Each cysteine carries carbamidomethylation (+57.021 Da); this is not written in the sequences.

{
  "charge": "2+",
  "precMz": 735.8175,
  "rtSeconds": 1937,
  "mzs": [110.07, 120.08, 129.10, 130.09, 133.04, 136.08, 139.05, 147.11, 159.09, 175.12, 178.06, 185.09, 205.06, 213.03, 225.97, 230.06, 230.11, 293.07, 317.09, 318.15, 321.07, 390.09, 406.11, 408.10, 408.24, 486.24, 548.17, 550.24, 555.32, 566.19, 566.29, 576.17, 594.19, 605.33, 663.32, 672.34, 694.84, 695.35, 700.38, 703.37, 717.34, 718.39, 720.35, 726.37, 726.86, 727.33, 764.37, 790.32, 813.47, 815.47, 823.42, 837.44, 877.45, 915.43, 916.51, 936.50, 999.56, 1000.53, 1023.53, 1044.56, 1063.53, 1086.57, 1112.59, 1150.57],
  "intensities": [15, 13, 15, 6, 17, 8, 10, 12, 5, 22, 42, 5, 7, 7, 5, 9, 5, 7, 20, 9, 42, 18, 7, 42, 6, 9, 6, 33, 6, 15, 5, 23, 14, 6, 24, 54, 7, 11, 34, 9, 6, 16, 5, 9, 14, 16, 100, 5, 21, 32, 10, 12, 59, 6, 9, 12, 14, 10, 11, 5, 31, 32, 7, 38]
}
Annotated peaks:
| m/z | ion |
|---|---|
| 764.37 | y(6) |
| 877.45 | y(7) |
| 321.07 | b(2) |
| 408.10 | b(3) |
| 1150.57 | y(9) |
| 700.38 | y(6)-CH4SO |
| 550.24 | y(4) |
| 1086.57 | y(9)-CH4SO |
| 1063.53 | y(8) |
| 663.32 | y(5) |
| 576.17 | b(4)-H2O |
| 175.12 | y(1) |
| 390.09 | b(3)-H2O |
| 133.04 | a(1) |
| 566.19 | a(4) |
| 594.19 | b(4) |
| 486.24 | y(4)-CH4SO |
| 293.07 | a(2) |
| 159.09 | immonium W |
Peptide call: CCSWITINM(+15.99)NR
Confidence: 0.99
Also possible: none
Modified residues: oxidation on M9 | Chemical formula: C59H95N19O19S3 | Monoisotopic mass: 1469.6214 Da | Error: -0.6 ppm | Bonds covered: 7 of 10 | Measured neutral mass: 1469.620 Da | Stretches of unproven order: N8-N10

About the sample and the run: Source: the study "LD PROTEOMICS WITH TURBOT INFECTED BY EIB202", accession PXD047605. Sample species: Scophthalmus maximus. The sample: material: liver lipid droplets; time: 48 hours post-injection; treatment: PBS injection (control). Proteins were proteolysed with trypsin. Which instrument and fragmentation? Q Exactive HF and HCD.